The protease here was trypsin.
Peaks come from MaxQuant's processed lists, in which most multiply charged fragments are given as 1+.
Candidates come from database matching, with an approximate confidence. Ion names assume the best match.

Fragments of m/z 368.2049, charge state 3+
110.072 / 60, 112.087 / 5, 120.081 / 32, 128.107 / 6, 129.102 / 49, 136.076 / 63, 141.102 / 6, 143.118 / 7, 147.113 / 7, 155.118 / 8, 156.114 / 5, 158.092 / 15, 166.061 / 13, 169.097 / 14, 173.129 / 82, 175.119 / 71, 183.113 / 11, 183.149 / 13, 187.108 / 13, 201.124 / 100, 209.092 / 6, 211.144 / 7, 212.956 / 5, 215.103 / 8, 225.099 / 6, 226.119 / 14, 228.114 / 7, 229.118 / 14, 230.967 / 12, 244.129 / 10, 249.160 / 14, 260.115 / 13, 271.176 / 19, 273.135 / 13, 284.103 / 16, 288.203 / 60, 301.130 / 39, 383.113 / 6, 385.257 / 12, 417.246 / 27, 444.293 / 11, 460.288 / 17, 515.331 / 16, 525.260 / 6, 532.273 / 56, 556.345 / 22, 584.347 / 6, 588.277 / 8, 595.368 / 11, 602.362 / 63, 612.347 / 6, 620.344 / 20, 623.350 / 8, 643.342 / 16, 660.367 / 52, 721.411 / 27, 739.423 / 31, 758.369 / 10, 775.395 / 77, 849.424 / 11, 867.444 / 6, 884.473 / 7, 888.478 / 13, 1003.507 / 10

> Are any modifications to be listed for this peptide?
Negative.

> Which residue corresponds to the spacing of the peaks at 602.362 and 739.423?
Here the gap is 137.061, a match for histidine (H) with its residue mass of 137.059.

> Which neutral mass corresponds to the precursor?
Taking the proton mass 1.00728 off the m/z and then multiplying by 3 gives 1101.593 Da.

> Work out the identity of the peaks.
175.119 y1
288.203 y2
444.293 y4
515.331 y5
602.362 y6
739.423 y7
201.124 b2
588.277 b5
158.092 y1-NH3
271.176 y2-NH3
584.347 y6-H2O
721.411 y7-H2O
884.473 y8-H2O
183.113 b2-H2O
173.129 a2
225.099 internal HS
273.135 internal YH-CO
301.130 internal YH
110.072 immonium H
112.087 immonium R-NH3
136.076 immonium Y

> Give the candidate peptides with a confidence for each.
SLYHSAGVLR
Assignment confidence: very strong, 99%

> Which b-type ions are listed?
b2 and b5.

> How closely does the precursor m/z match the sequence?
Calculated m/z 368.2050 implies an error of -0.2 ppm.

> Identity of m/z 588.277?
The ion observed at m/z 588.277 is b5. It represents the first 5 residues (SLYHS), charge 1+.

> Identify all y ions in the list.
y1, y2, y4, y5, y6 and y7.